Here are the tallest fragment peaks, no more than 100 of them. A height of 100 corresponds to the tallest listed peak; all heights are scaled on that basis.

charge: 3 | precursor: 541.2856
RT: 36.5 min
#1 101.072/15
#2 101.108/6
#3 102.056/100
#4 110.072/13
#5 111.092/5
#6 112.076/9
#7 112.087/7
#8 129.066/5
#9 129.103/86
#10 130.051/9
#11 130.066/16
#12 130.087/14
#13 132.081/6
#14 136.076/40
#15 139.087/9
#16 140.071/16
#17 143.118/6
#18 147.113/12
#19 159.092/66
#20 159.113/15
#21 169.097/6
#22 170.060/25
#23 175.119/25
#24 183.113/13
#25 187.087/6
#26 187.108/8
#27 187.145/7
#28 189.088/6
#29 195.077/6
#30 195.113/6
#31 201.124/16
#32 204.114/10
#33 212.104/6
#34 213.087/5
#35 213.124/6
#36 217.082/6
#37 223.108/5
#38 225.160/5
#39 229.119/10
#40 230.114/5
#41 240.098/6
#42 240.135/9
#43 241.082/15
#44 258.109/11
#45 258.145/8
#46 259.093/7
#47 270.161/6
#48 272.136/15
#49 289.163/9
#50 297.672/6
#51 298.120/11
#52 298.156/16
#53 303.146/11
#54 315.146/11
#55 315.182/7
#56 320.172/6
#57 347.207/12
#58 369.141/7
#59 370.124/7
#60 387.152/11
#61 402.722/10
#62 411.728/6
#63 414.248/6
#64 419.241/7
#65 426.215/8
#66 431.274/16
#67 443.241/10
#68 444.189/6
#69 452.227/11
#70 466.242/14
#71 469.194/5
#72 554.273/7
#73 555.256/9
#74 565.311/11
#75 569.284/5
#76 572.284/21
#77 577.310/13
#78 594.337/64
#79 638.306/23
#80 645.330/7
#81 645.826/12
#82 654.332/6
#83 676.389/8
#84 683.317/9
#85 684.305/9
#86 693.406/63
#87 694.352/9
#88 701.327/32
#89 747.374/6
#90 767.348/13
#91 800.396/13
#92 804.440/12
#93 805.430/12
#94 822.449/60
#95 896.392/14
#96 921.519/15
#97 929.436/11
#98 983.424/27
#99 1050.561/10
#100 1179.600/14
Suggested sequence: KWQEEVEVYRQK (firm)
Modified residues: none
Chemical formula: C73H112N20O22
Theoretical neutral mass: 1620.8260 Da
Precursor mass error: +5.5 ppm
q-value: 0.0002
Protein match: Apolipoprotein A-I (APOA1, A0A9L0RR06)
Order taken from the database: R10-Q11
Peak identities: y1 at 147.113, y3 at 431.274, y4 at 594.337, y4^2 at 297.672, y5 at 693.406, y5^2 at 347.207, y6 at 822.449, y6^2 at 411.728, y7 at 921.519, y8 at 1050.561, y9 at 1179.600, y10^2 at 654.332, y11^2 at 747.374, b2 at 315.182, b3 at 443.241, b4 at 572.284, b5 at 701.327, b6 at 800.396, b7 at 929.436, y1-H2O at 129.103, y1-NH3 at 130.087, y2-NH3 at 258.145, y3-NH3 at 414.248, y4-NH3 at 577.310, y4-NH3^2 at 289.163, y6-H2O at 804.440, y6-H2O^2 at 402.722, y10-H2O^2 at 645.330, y10-NH3^2 at 645.826, b2-NH3 at 298.156, b3-NH3 at 426.215, b4-H2O at 554.273, b4-NH3 at 555.256, b5-H2O at 683.317, b5-NH3 at 684.305, a1 at 101.108, internal EV-CO at 201.124, internal EV at 229.119, internal QE-CO at 230.114, internal QE-H2O at 240.098, internal EE-H2O at 241.082, internal QE at 258.109, internal EE at 259.093, internal WQ at 315.146, internal YR at 320.172, internal QEE-H2O at 369.141, internal QEE at 387.152, internal VYR at 419.241, internal WQE at 444.189, Imm-Q at 101.072, Imm-E at 102.056, Imm-R-NH3 at 112.087, Imm-Y at 136.076, Imm-W at 159.092
Probably mixed in: VSEEWYNR [z=2] - y1 at 175.119, b2 at 187.108, y3 at 452.227, y4 at 638.306, y5 at 767.348, y6 at 896.392, y7 at 983.424

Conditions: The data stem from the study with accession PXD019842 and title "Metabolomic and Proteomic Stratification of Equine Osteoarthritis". The sample comes from Equus caballus. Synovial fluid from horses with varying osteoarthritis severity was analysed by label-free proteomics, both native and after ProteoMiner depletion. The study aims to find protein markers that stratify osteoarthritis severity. Sample details: material: synovial fluid; extract: ProteoMiner depleted. The sample was digested using trypsin. The peptides were measured on Q Exactive.